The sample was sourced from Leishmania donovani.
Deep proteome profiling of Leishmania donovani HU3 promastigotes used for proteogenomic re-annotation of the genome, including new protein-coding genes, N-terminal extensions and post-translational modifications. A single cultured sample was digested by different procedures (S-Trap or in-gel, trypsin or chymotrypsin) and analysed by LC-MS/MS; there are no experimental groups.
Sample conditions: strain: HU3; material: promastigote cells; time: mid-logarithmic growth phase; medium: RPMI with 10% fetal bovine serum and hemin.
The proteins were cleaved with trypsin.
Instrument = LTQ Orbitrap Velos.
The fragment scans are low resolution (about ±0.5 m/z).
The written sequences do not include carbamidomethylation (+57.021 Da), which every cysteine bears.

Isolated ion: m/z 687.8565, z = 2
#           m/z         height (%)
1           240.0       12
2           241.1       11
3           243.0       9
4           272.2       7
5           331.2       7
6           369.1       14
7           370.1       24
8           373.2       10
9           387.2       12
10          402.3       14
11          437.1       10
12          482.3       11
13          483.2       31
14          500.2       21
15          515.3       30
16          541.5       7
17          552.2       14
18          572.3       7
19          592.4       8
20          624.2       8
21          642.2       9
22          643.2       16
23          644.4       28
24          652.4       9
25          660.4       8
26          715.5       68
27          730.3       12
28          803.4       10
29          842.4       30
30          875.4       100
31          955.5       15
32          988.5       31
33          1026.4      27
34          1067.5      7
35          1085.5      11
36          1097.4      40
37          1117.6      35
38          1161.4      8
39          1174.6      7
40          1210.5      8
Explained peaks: 331.2 = y3 +ALK, 402.3 = y4 +A, 515.3 = y5 +L, 644.4 = y6 +E, 715.5 = y7 +A, 875.4 = y8 +C, 988.5 = y9 +L, 1117.6 = y10 +E, 387.2 = b3 +QEE, 500.2 = b4 +L, 660.4 = b5 +C, 240.0 = b2-H2O, 369.1 = b3-H2O, 370.1 = b3-NH3, 482.3 = b4-H2O, 483.2 = b4-NH3, 642.2 = b5-H2O, 643.2 = b5-NH3, 955.5 = b8-H2O, 1026.4 = b9-H2O, 1097.4 = b10-H2O, 1210.5 = b11-H2O
Sequence: QEELCAELAALK - 99%
Modifications: only the fixed ones
Elemental formula: C58H99N15O21S
Calculated mass: 1373.6861 Da
Mass error: +9.0 ppm
Observed mass: 1373.698 Da